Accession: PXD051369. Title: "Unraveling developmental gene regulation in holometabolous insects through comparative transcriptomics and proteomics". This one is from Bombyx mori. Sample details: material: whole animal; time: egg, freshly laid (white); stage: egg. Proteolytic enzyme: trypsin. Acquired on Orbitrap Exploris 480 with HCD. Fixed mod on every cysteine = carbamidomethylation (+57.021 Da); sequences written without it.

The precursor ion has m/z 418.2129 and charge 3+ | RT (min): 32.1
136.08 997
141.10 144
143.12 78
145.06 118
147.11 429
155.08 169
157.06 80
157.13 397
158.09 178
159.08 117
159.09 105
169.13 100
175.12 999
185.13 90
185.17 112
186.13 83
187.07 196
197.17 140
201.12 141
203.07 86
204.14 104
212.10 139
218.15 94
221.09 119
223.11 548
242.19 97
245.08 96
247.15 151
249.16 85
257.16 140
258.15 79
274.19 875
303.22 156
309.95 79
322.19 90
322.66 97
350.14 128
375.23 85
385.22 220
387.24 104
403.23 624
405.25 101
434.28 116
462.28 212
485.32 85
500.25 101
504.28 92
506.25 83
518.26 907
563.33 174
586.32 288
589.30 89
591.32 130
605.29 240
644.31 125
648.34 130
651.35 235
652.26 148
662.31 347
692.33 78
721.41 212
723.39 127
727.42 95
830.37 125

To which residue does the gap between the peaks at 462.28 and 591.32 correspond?
The distance between the peaks is 129.04, which fits the residue mass of glutamate (E), 129.04.

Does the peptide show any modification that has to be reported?
No modification to report.

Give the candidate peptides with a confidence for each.
- KIYGEGSDEVR: secure, 99%

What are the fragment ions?
175.12 y1 | 274.19 y2 | 403.23 y3 | 518.26 y4 | 605.29 y5 | 662.31 y6 | 242.19 b2 | 405.25 b3 | 462.28 b4 | 591.32 b5 | 648.34 b6 | 158.09 y1-NH3 | 257.16 y2-NH3 | 385.22 y3-H2O | 500.25 y4-H2O | 644.31 y6-H2O | 322.66 y6-H2O++ | 830.37 y8-H2O | 387.24 b3-H2O | 434.28 a4 | 563.33 a5 | 145.06 internal-GS | 159.08 internal-GE-CO | 187.07 internal-GE | 203.07 internal-SD | 221.09 internal-YG | 245.08 internal-DE | 350.14 internal-YGE | 136.08 Y immonium

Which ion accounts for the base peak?
The ion at m/z 175.12 is y1, corresponding to the last residue (R), charge 1+.